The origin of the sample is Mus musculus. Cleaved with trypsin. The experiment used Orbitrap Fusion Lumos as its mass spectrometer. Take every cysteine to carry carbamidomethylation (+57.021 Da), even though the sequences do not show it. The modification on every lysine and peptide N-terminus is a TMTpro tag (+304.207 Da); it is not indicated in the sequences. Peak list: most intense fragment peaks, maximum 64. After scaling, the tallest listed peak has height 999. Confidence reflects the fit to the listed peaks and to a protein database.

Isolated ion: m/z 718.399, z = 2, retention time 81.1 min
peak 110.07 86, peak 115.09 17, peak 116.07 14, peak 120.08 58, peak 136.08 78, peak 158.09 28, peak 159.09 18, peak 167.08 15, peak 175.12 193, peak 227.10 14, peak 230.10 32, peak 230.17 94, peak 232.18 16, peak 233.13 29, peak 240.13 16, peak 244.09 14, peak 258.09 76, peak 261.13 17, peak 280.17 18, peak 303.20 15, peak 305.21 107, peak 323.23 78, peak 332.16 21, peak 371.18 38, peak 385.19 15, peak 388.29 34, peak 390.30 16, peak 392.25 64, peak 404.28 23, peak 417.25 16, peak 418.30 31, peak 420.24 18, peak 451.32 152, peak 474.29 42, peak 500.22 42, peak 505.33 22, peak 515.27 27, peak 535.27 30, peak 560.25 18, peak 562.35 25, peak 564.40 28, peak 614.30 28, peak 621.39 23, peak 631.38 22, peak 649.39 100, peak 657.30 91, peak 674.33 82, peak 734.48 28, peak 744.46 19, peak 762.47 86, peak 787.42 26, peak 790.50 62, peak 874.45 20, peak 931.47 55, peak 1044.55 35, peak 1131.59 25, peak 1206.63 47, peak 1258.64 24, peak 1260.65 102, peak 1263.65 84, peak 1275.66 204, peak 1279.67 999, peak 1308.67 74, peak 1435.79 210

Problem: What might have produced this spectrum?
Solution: SIGSLPCLER
Confidence: 0.99

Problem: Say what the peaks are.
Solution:
1435.79	prec
175.12	y1
305.21	intact tag
649.39	b4
657.30	y5-NH3
762.47	b5
674.33	y5
392.25	b1
931.47	y8
500.22	int. PCLE
371.18	int. LPC
1044.55	y9
734.48	a5
158.09	y1-NH3
787.42	y6
562.35	b3
621.39	a4
505.33	b2
631.38	b4-H2O
874.45	y7
744.46	b5-H2O
560.25	y4-NH3
417.25	y3

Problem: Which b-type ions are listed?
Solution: b1, b2, b3, b4 and b5.

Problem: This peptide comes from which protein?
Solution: Nischarin (Nisch, Q80TM9), residues 399 to 408.

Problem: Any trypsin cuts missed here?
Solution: It has none.